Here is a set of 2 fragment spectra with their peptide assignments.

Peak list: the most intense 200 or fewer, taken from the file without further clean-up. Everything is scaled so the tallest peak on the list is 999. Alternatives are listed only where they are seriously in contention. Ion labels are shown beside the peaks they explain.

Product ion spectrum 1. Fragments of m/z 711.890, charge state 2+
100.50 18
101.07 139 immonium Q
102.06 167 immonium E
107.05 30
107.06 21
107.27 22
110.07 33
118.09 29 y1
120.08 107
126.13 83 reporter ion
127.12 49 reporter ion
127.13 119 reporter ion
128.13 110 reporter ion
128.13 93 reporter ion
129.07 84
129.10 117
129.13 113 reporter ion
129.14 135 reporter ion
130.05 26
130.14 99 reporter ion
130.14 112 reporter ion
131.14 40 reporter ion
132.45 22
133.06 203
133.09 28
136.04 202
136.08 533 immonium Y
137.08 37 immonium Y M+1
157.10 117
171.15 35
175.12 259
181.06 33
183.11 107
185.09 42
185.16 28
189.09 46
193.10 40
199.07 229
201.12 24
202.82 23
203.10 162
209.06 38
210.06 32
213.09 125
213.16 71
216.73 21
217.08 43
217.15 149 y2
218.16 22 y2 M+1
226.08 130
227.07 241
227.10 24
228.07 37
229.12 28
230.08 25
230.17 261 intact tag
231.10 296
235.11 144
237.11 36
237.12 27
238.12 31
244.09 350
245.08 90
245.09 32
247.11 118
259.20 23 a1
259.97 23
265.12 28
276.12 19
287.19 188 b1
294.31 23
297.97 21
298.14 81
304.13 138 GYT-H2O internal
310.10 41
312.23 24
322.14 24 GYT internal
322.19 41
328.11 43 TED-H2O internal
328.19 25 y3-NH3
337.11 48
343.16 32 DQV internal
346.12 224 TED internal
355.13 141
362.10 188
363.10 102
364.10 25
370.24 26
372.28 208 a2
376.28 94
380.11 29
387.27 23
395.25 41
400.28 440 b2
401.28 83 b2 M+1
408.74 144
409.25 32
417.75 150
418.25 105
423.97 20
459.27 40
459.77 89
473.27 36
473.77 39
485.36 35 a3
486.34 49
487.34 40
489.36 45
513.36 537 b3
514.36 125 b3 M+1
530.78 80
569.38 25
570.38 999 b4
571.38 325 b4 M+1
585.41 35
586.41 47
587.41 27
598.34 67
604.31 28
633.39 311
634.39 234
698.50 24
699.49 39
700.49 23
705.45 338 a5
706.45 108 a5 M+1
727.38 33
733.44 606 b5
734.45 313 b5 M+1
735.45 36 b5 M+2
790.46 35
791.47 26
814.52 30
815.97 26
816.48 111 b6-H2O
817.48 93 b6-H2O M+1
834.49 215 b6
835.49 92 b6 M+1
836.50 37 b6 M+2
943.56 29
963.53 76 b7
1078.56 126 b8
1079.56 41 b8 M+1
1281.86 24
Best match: [TMT6plex]-GILGYTEDQVV
Confidence: confident
Cleavages seen: 10 of 10
Precursor neutral mass: 1421.765 Da

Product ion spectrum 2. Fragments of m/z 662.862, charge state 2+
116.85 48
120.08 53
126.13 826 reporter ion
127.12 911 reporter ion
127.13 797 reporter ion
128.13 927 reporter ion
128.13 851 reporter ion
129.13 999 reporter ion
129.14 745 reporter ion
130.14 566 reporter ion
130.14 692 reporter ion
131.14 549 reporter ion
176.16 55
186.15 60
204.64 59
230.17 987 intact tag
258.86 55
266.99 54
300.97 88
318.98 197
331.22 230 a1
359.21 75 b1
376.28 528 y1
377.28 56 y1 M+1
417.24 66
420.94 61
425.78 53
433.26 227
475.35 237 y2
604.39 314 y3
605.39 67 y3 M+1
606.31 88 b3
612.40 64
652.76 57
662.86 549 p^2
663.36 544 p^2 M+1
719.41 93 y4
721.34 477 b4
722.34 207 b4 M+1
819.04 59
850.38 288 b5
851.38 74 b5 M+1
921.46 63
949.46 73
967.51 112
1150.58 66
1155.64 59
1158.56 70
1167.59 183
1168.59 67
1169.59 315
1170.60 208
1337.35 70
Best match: [TMT6plex]-EGW[Trp->Kynurenin]DEVK[TMT6plex]
Confidence: probable
Cleavages seen: 5 of 6
From protein: Nebulin (Neb, A0A571BF58)
Protein's organism: Mus musculus
Precursor neutral mass: 1323.709 Da

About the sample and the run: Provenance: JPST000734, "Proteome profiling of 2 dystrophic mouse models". The biological source of the sample is Mus musculus. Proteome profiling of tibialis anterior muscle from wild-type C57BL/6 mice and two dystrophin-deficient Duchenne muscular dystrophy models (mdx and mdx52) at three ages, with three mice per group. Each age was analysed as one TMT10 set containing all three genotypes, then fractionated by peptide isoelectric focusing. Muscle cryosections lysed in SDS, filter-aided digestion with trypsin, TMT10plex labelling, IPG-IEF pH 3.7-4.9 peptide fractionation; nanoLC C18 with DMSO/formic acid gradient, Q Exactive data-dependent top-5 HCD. Experimental condition: strain: C57BL/6 background; material: tibialis anterior muscle; health: mixed: healthy and Duchenne muscular dystrophy models; multiplexed genotypes: wild type, mdx, mdx52 (3 mice each); fraction: IEF fraction 03. The proteins were cleaved with trypsin. Acquisition details: instrument Q Exactive, fragmentation HCD.